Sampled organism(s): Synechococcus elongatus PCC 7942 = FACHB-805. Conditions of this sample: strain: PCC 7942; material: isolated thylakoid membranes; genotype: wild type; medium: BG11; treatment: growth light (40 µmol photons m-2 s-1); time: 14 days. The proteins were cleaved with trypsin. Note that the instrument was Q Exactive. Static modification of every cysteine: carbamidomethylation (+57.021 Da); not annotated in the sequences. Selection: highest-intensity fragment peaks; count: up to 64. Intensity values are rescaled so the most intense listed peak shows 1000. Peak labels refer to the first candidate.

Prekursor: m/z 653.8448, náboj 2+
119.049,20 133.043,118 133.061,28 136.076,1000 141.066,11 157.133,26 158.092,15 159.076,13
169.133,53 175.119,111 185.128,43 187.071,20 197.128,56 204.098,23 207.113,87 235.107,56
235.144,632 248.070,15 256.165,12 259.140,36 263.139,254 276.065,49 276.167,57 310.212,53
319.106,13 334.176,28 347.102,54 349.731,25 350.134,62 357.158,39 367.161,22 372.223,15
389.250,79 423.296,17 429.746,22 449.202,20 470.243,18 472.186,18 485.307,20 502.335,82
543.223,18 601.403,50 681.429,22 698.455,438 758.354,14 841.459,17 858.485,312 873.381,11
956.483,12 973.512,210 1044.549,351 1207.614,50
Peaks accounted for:
175.119  y1+
276.167  y2+
389.250  y3+
502.335  y4+
601.403  y5+
698.455  y6+
349.731  y6++
858.485  y7+
429.746  y7++
973.512  y8+
1044.549  y9+
1207.614  y10+
263.139  b2+
334.176  b3+
449.202  b4+
158.092  y1-NH3+
259.140  y2-NH3+
372.223  y3-NH3+
485.307  y4-NH3+
681.429  y6-NH3+
841.459  y7-NH3+
956.483  y8-NH3+
235.144  a2+
159.076  int(AD-CO)
169.133  int(PV-CO)
187.071  int(AD)
197.128  int(PV)
207.113  int(YA-CO)
235.107  int(YA)
248.070  int(DC-CO)
276.065  int(DC)
310.212  int(PVL)
347.102  int(ADC)
350.134  int(YAD)
357.158  int(CPV)
423.296  int(PVLL)
470.243  int(CPVL)
472.186  int(DCPV)
133.043  imm. C(cam)
136.076  imm. Y
Best match: VYADCPVLLTR
Confidence in the match: 0.99
Calculated monoisotopic mass: 1305.6751 Da; Error: -0.0 ppm; Explained intensity: 95%; Cleavages seen: 10 of 10; Measured neutral mass: 1305.675 Da; Order not fixed by the main ion series: none